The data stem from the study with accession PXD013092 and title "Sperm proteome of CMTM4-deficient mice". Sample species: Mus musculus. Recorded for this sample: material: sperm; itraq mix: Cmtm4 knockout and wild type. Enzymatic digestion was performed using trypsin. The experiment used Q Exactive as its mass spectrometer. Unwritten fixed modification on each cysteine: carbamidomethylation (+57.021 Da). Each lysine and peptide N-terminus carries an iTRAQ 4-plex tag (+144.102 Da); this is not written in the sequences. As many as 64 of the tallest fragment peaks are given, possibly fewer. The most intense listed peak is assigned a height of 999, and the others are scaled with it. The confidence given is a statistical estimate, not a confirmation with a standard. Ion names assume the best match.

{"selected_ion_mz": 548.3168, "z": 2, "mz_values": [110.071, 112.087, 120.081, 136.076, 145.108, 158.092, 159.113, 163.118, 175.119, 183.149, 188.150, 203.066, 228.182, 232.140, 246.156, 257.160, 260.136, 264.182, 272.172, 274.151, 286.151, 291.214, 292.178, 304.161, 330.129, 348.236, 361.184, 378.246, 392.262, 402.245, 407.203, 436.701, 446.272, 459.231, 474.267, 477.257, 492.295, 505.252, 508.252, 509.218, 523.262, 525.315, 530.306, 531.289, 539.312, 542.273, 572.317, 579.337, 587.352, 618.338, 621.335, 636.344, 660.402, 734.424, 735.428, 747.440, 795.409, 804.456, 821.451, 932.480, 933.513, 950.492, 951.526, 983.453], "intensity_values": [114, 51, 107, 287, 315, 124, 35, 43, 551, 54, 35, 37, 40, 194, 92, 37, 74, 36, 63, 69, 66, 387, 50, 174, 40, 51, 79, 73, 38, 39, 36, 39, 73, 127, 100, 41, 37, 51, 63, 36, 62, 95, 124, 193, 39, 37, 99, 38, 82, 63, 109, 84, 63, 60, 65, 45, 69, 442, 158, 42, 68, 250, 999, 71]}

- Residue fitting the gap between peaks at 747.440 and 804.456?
  Gap 57.016: glycine (G), residue mass 57.021.

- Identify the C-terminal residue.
  Arginine (R)

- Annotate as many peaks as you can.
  [(175.12, "y1+ +R"), (660.40, "y6+"), (747.44, "y7+ +S"), (804.46, "y8+ +G"), (292.18, "b1+ +F"), (523.26, "b4+ +GSS"), (636.34, "b5+ +L"), (158.09, "y1-NH3+"), (257.16, "y2-NH3+"), (505.25, "b4-H2O+"), (618.34, "b5-H2O+"), (264.18, "a1+"), (539.31, "precursor-H2O++"), (112.09, "Imm-R-NH3"), (120.08, "Imm-F"), (145.11, "whole tag")]

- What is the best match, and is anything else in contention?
  FGSSLVSVR [0.99]

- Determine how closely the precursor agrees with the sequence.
  By calculation the m/z is 548.3176, which means an error of -1.4 ppm.